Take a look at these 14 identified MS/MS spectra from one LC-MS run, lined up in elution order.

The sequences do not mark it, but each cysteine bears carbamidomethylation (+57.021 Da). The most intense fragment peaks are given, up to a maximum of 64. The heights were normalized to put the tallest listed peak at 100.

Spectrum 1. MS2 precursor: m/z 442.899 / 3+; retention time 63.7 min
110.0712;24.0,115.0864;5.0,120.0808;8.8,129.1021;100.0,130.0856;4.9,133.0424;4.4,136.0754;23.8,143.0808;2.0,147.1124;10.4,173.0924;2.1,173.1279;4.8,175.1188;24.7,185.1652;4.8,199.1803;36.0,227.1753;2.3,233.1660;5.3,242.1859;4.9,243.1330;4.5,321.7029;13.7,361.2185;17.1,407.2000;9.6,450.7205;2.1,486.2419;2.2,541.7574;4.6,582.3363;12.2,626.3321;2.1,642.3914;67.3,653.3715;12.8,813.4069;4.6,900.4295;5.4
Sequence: LLEASCAGQHLK
Estimated probability: 0.99
Labelled peaks:
- 110.0712: immonium H
- 129.1021: y1-H2O
- 130.0856: y1-NH3
- 133.0424: immonium C(cam)
- 147.1124: y1
- 199.1803: a2
- 227.1753: b2
- 242.1859: y2-H2O
- 407.2000: y7²⁺
- 450.7205: y8²⁺
- 486.2419: y9²⁺
- 541.7574: y10-H2O²⁺
- 582.3363: y5
- 653.3715: y6
- 813.4069: y7
- 900.4295: y8

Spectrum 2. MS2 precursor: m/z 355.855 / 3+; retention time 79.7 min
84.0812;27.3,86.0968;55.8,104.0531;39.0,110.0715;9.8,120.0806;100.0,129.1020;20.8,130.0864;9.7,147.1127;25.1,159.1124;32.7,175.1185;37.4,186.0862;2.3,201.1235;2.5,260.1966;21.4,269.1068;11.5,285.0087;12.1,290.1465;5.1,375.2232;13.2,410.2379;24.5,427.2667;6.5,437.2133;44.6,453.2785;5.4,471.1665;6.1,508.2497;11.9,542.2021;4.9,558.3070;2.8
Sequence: KAINMAFDR
Estimated probability: 0.85
Close rivals: KALNMAFDR (0.10)
The I/L forms fit the peaks equally well.
Labelled peaks for the leading candidate:
- 84.0812: immonium K-NH3
- 86.0968: immonium L/I
- 104.0531: immonium M
- 120.0806: immonium F
- 175.1185: y1
- 290.1465: y2
- 410.2379: b4-NH3
- 427.2667: b4
- 437.2133: y3
- 508.2497: y4
- 558.3070: b5

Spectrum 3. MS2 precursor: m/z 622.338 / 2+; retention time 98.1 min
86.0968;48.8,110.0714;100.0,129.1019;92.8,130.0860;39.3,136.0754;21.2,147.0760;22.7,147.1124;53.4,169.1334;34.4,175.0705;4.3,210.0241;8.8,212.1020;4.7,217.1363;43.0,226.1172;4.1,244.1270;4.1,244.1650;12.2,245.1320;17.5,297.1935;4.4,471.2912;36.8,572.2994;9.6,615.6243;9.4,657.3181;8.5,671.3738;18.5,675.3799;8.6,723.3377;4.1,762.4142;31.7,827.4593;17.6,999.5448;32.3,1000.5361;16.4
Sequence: LMTAGVVGAAEPK
Estimated probability: 0.99
Labelled peaks:
- 86.0968: immonium L/I
- 129.1019: y1-H2O
- 130.0860: y1-NH3
- 147.1124: y1
- 217.1363: a2
- 244.1650: y2
- 245.1320: b2
- 572.2994: y6
- 671.3738: y7
- 827.4593: y9
- 999.5448: y11

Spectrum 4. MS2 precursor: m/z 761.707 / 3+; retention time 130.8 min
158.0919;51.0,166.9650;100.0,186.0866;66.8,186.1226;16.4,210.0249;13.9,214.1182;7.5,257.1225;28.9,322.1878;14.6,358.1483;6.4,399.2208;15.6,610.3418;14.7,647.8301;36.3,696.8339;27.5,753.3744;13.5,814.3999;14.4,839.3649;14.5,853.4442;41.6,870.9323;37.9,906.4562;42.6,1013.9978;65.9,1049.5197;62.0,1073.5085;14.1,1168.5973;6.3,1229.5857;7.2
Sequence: NAASQALEDSKSDIGWGHQIR
Estimated probability: 0.90
Labelled peaks:
- 158.0919: a2
- 186.0866: b2
- 257.1225: b3
- 610.3418: y5
- 814.3999: y14²⁺
- 853.4442: y7
- 870.9323: y15²⁺
- 906.4562: y16²⁺
- 1013.9978: y18²⁺
- 1049.5197: y19²⁺
- 1168.5973: y10

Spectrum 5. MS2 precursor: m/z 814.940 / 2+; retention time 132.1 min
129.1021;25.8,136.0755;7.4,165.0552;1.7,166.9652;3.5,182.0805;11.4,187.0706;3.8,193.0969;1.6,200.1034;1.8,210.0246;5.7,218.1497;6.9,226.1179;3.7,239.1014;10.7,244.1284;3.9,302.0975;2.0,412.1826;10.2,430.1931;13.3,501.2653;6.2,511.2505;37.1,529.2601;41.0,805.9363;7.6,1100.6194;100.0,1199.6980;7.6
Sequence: EGDKVPLTLTIEDAK
Estimated probability: 0.90
Labelled peaks:
- 129.1021: y1-H2O
- 187.0706: b2
- 218.1497: y2
- 244.1284: int DK
- 302.0975: b3
- 412.1826: b4-H2O
- 430.1931: b4
- 501.2653: a5
- 511.2505: b5-H2O
- 529.2601: b5
- 805.9363: precursor-H2O²⁺
- 1100.6194: y10
- 1199.6980: y11

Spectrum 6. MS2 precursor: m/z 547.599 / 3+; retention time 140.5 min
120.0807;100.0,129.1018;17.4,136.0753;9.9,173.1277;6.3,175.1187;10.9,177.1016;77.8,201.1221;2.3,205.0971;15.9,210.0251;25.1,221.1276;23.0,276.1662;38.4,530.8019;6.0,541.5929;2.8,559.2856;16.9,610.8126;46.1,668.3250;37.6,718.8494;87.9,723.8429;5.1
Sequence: GFTDCFVRVPGETR
Estimated probability: 0.99
Labelled peaks:
- 120.0807: immonium F
- 175.1187: y1
- 177.1016: a2
- 205.0971: b2
- 276.1662: y2
- 530.8019: y9²⁺
- 541.5929: precursor-H2O³⁺
- 559.2856: y5
- 610.8126: y10²⁺
- 668.3250: y11²⁺
- 718.8494: y12²⁺

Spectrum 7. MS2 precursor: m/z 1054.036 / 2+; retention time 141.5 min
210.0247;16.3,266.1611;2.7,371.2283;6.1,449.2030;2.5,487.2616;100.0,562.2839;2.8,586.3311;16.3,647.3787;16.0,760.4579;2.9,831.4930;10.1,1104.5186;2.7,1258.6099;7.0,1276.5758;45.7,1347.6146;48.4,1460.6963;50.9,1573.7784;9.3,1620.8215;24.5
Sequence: IKEYILAGDCMQVVPSQR
Estimated probability: 0.90
Labelled peaks:
- 371.2283: b3
- 487.2616: y4
- 586.3311: y5
- 647.3787: b5
- 760.4579: b6
- 831.4930: b7
- 1104.5186: y9
- 1276.5758: y11
- 1347.6146: y12
- 1460.6963: y13
- 1573.7784: y14
- 1620.8215: b14

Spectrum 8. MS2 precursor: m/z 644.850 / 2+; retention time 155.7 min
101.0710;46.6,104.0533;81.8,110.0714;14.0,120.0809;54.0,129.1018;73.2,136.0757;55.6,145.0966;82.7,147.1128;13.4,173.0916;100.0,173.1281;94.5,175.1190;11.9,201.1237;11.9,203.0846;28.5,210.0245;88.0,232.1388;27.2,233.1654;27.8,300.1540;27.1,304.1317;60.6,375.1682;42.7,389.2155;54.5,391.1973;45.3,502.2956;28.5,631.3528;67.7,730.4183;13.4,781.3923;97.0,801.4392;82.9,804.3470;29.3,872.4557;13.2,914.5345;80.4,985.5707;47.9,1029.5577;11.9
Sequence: TAMAIDAIINQK
Estimated probability: 0.99
Labelled peaks:
- 101.0710: immonium Q
- 104.0533: immonium M
- 129.1018: y1-H2O
- 145.0966: a2
- 147.1128: y1
- 173.0916: b2
- 203.0846: int AM
- 300.1540: int AID
- 304.1317: b3
- 375.1682: b4
- 389.2155: y3
- 502.2956: y4
- 801.4392: y7
- 914.5345: y8
- 985.5707: y9

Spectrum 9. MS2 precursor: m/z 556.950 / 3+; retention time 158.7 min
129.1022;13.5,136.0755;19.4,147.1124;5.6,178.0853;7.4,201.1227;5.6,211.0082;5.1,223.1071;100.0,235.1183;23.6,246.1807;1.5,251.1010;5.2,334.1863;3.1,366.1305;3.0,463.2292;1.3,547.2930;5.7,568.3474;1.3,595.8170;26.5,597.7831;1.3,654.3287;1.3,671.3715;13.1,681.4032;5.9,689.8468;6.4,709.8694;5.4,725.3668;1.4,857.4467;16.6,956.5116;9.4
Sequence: SYDIPHVWPNDVVK
Estimated probability: 0.99
Labelled peaks:
- 129.1022: y1-H2O
- 136.0755: immonium Y
- 147.1124: y1
- 223.1071: a2
- 235.1183: int PH
- 246.1807: y2
- 251.1010: b2
- 334.1863: int PHV
- 366.1305: b3
- 463.2292: int DIPH
- 547.2930: y9²⁺
- 595.8170: y10²⁺
- 671.3715: y6
- 709.8694: y12²⁺
- 857.4467: y7
- 956.5116: y8

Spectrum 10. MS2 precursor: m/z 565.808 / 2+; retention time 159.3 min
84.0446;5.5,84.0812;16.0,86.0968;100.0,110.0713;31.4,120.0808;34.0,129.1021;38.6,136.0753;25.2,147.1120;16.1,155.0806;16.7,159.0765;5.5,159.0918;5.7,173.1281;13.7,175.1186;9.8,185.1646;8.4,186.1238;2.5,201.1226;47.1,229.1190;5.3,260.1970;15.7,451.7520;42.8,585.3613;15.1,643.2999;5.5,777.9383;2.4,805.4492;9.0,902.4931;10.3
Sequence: DLPGYPLDLK
Estimated probability: 0.99
Labelled peaks:
- 84.0812: immonium K-NH3
- 86.0968: immonium L/I
- 129.1021: y1-H2O
- 136.0753: immonium Y
- 147.1120: y1
- 155.0806: int PG
- 201.1226: a2
- 229.1190: b2
- 260.1970: y2
- 451.7520: y8²⁺
- 585.3613: y5
- 643.2999: b6
- 805.4492: y7
- 902.4931: y8

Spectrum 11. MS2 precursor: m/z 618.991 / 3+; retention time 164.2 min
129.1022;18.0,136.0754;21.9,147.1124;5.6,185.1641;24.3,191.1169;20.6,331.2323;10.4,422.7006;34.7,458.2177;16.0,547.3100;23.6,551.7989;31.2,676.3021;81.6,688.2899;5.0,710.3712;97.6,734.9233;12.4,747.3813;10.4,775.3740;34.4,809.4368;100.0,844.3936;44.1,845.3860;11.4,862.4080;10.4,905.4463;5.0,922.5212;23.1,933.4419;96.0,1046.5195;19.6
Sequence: RFEADGVSAIVYTDIAK
Estimated probability: 0.99
Labelled peaks:
- 129.1022: y1-H2O
- 136.0754: immonium Y
- 147.1124: y1
- 331.2323: y3
- 422.7006: b8-H2O²⁺
- 458.2177: b9-H2O²⁺
- 547.3100: y5
- 676.3021: b6
- 710.3712: y6
- 747.3813: a7
- 775.3740: b7
- 809.4368: y7
- 844.3936: b8-H2O
- 845.3860: b8-NH3
- 862.4080: b8
- 905.4463: a9
- 922.5212: y8
- 933.4419: b9
- 1046.5195: b10

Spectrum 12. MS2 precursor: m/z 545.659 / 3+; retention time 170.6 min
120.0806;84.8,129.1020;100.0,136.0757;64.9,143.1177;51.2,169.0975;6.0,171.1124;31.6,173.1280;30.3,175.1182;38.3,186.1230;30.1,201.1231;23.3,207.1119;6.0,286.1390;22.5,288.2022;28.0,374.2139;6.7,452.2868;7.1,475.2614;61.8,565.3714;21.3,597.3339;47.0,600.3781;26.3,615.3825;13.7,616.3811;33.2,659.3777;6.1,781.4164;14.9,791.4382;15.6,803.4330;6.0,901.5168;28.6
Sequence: APAIVILGPGSLATAQR
Estimated probability: 0.99
Labelled peaks:
- 169.0975: b2
- 175.1182: y1
- 374.2139: y3
- 452.2868: b5
- 475.2614: y4
- 565.3714: b6
- 659.3777: y6
- 803.4330: y8

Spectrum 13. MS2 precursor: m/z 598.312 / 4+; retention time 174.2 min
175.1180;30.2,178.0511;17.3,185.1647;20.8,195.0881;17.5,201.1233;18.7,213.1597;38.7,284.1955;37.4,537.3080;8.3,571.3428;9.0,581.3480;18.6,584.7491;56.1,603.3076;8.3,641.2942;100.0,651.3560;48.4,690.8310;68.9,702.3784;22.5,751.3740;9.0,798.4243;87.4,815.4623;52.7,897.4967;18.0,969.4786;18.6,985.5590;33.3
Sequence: GHKEEHATDYIVLVFNAYRK
Estimated probability: 0.90
Labelled peaks:
- 185.1647: int IV-CO
- 195.0881: b2
- 213.1597: int IV
- 537.3080: y4
- 584.7491: b10²⁺
- 641.2942: b11²⁺
- 651.3560: y5
- 690.8310: b12²⁺
- 798.4243: y6
- 897.4967: y7

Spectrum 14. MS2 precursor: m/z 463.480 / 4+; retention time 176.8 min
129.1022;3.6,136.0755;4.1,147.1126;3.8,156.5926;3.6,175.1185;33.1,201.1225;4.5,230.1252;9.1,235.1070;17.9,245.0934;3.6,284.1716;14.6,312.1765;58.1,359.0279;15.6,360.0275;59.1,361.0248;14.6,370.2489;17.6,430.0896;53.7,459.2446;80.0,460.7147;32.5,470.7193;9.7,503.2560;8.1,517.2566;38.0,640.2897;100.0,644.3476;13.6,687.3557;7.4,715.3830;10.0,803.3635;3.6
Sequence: (-17.03)-QLDHGRETLMDIFHR
Estimated probability: 0.99
Labelled peaks:
- 156.5926: y2²⁺
- 175.1185: y1
- 230.1252: y3²⁺
- 312.1765: y2
- 459.2446: y3
- 460.7147: b8²⁺
- 517.2566: b9²⁺
- 640.2897: b11²⁺
- 687.3557: y5

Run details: The sample analysed here came from Pseudomonas putida KT2440. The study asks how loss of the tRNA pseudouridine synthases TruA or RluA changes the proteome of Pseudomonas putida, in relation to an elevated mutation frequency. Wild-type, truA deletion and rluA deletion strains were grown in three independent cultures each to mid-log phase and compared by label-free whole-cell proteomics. Sample conditions: strain: PaW85 (KT2440 isogenic); material: whole cells; genotype: truA deletion; medium: M9 glucose + casamino acids; time: mid-log phase. Proteins were subjected to digestion with trypsin. The mass spectrometer used for acquisition was LTQ Orbitrap XL.